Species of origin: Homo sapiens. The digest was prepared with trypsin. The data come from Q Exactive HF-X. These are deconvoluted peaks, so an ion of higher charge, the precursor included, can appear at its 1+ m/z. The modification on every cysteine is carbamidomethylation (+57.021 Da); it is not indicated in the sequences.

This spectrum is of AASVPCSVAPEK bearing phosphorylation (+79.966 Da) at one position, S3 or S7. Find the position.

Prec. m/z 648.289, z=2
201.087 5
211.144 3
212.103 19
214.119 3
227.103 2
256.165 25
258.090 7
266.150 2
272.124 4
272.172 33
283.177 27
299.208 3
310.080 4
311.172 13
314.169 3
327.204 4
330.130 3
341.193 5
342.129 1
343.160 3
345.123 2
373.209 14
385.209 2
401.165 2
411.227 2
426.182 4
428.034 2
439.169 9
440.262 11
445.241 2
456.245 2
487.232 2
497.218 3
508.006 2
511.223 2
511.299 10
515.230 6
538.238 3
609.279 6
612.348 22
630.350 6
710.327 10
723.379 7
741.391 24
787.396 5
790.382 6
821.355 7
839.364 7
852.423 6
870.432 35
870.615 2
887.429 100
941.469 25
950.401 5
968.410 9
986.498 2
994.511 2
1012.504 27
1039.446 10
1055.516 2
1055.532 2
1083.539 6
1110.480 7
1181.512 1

y6 at 630.350, y7 at 790.382 and y8 at 887.429 can be explained by S3 but not by S7. So it is S3: AAS(+79.97)VPCSVAPEK.

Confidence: confident
Explained peaks: 887.429 (y8), 212.103 (b3-H3PO4), 373.209 (y3), 311.172 (b4-H3PO4), 790.382 (y7), 630.350 (y6), 515.230 (int(PCSVA)), 310.080 (b3), 1055.516 (y10-H3PO4), 345.123 (int(PCS)), 986.498 (y9)